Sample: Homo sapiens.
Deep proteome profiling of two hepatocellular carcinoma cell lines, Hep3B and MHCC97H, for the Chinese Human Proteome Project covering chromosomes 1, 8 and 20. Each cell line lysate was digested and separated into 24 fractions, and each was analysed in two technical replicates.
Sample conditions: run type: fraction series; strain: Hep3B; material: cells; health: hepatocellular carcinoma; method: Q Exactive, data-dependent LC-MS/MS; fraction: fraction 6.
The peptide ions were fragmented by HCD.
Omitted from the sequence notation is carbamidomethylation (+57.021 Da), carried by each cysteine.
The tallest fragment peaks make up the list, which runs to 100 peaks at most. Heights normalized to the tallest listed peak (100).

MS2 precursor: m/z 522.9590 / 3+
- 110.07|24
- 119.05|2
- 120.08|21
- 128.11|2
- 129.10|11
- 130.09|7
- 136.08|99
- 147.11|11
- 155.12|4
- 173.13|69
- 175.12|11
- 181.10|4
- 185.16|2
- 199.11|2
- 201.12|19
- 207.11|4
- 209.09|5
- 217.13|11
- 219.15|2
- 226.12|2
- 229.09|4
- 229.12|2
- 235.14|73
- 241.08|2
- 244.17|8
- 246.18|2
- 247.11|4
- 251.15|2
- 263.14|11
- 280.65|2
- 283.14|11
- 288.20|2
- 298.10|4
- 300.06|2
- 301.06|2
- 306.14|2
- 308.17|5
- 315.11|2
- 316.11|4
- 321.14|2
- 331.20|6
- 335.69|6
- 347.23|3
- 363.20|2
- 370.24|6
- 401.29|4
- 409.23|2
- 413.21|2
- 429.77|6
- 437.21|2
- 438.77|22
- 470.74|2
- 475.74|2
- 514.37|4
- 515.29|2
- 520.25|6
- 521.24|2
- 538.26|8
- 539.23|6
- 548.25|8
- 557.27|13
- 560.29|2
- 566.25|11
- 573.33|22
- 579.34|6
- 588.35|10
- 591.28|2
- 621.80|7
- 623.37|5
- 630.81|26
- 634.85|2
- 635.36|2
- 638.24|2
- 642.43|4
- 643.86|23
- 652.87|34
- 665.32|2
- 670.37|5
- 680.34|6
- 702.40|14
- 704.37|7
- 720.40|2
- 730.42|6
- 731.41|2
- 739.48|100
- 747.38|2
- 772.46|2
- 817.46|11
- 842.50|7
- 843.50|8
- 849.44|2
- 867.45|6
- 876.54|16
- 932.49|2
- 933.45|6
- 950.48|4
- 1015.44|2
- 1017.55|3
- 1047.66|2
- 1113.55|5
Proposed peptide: YVEEGLHPQIIIR (0.99)
Chemical formula: C72H115N19O20; Monoisotopic mass: 1565.8566 Da; Bonds covered: 10 of 12; From protein: T-complex protein 1 subunit eta (CCT7, Q99832); Position in protein: 111-123
What each peak is: 110.07 (immonium H); 136.08 (immonium Y); 175.12 (y1); 201.12 (VE-CO internal); 226.12 (PQ internal); 229.12 (VE internal); 235.14 (a2); 251.15 (LH internal); 263.14 (b2); 288.20 (y2); 298.10 (EEG-H2O internal); 308.17 (GLH internal); 316.11 (EEG internal); 370.24 (y6++); 401.29 (y3); 437.21 (EGLH internal); 438.77 (y7++); 514.37 (y4); 579.34 (y10-H2O++); 588.35 (y10++); 642.43 (y5); 643.86 (y11-H2O++); 652.87 (y11++); 702.40 (y12++); 739.48 (y6); 876.54 (y7)
Probable co-eluting peptide: EPPFPLSTR, charge 2, m/z 522.28; its peaks: 363.20 (y3); 573.33 (y5); 720.40 (y6); 817.46 (y7)